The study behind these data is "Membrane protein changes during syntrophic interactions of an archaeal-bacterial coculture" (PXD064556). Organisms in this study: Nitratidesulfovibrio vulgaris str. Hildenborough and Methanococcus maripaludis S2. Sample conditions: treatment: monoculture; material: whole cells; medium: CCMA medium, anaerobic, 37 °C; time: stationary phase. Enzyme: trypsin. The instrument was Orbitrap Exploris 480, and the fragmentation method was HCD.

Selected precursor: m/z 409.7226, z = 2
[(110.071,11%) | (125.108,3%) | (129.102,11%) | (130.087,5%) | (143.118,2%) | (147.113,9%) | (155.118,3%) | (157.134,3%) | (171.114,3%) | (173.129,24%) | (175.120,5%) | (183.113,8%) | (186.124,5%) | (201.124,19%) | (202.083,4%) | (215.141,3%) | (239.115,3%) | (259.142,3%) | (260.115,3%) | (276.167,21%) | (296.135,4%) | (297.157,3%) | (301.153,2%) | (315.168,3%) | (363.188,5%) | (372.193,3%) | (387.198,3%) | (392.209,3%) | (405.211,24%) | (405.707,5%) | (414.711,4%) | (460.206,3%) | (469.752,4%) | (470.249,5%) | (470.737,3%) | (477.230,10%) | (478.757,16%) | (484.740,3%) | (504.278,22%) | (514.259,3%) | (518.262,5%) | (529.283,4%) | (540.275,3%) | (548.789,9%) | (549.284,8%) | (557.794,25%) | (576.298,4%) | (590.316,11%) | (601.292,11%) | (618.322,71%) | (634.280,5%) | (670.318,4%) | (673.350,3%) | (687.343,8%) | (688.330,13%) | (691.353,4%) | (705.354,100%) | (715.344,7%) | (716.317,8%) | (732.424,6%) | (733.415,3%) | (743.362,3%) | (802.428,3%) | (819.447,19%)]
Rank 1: LSNVETR
Confidence in the match: about even
Other candidates: ISNVETR [about even]
These differ only by I and L, which have the same mass.
Precursor neutral mass: 817.431 Da
Fragment ions (top candidate): 173.129 [a2] | 175.120 [y1] | 183.113 [b2-18] | 201.124 [b2] | 202.083 [internal SN] | 259.142 [y2-17] | 276.167 [y2] | 297.157 [b3-18] | 301.153 [y5-17^2] | 315.168 [b3] | 387.198 [y3-18] | 405.211 [y3] | 504.278 [y4] | 601.292 [y5-17] | 618.322 [y5] | 687.343 [y6-18] | 688.330 [y6-17] | 705.354 [y6]